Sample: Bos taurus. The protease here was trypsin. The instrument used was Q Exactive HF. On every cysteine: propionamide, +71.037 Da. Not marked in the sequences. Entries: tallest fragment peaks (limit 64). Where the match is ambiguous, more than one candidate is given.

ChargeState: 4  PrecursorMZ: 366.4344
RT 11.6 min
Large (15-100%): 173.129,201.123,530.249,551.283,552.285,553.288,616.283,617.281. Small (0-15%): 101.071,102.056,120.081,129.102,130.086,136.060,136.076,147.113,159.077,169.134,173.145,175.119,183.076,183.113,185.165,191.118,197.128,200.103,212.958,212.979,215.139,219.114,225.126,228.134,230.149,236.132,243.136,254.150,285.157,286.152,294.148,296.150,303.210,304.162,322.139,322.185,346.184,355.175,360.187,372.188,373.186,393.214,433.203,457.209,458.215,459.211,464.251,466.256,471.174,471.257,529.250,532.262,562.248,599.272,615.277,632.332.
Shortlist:
- ERSEELSEAERK | 0.90
Formula: C58H99N19O25
Calculated mass: 1461.7059 Da
Precursor error: +1.7 ppm
Explained intensity: 10%
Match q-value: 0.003
From protein: Cytoglobin (CYGB, E1BMU2)
Residues: 14-25
Taxon: Bos taurus
Order taken from the database: E1-R2, E4-L6, E8-E10
Labelled peaks: 102.056 = a1, 129.102 = y1-H2O, 130.086 = y1-NH3, 147.113 = y1, 286.152 = b2, 303.210 = y2, 355.175 = b3-H2O, 360.187 = y6^2+, 373.186 = b3, 632.332 = y5